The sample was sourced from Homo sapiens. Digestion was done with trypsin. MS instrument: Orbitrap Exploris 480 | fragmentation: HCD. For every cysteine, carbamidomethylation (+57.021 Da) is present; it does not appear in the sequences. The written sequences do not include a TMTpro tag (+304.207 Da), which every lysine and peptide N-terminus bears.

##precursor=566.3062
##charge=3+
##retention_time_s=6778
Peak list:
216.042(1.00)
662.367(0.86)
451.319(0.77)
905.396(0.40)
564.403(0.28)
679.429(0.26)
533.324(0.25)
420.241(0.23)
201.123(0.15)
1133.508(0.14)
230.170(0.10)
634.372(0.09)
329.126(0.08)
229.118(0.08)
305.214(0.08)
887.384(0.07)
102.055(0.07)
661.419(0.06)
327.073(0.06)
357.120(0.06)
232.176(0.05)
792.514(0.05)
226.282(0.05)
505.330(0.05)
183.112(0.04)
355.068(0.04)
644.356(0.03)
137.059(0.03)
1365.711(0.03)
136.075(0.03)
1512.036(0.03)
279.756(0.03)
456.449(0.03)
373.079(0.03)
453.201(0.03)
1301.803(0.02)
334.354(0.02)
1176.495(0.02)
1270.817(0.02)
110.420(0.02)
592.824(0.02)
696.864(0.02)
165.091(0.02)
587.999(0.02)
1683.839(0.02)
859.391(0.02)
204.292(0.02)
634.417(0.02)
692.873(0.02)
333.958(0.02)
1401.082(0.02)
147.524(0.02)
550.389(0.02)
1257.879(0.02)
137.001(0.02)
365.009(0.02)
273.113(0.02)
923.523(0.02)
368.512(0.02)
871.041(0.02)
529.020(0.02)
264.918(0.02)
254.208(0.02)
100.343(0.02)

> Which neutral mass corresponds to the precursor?
From (m/z − 1.00728) × 3 we get 1695.897 Da.

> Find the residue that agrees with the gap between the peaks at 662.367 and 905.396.
The gap is 243.029, which matches tyrosine (Y) with phosphorylation, residue mass 243.030.

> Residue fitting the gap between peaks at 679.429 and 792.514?
Subtraction gives 113.085, which matches the residue mass of leucine or isoleucine (L/I) (113.084).

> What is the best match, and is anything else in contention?
DLEY(+79.97)LDLK
Posterior probability: 99%

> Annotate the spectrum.
451.319 is y1, 564.403 is y2, 679.429 is y3, 792.514 is y4, 420.241 is b1, 533.324 is b2, 662.367 is b3, 905.396 is b4, 1133.508 is b6, 661.419 is y3-H2O, 644.356 is b3-H2O, 887.384 is b4-H2O, 505.330 is a2, 634.372 is a3, 201.123 is int(LD-CO), 229.118 is int(LD), 329.126 is int(Y(+79.97)L-CO), 355.068 is int(EY(+79.97)-H2O), 357.120 is int(Y(+79.97)L), 373.079 is int(EY(+79.97)), 102.055 is imm(E), 136.075 is imm(Y), 216.042 is imm(Y(ph)), 305.214 is cleaved tag

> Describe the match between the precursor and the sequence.
We calculate m/z 566.3067, so the error is -0.8 ppm.

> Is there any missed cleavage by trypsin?
Count: 0.

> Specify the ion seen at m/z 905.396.
m/z: 905.396 | Ion: b4 | Description: the first 4 residues (DLEY), charge 1+

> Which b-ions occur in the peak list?
b1, b2, b3, b4 and b6.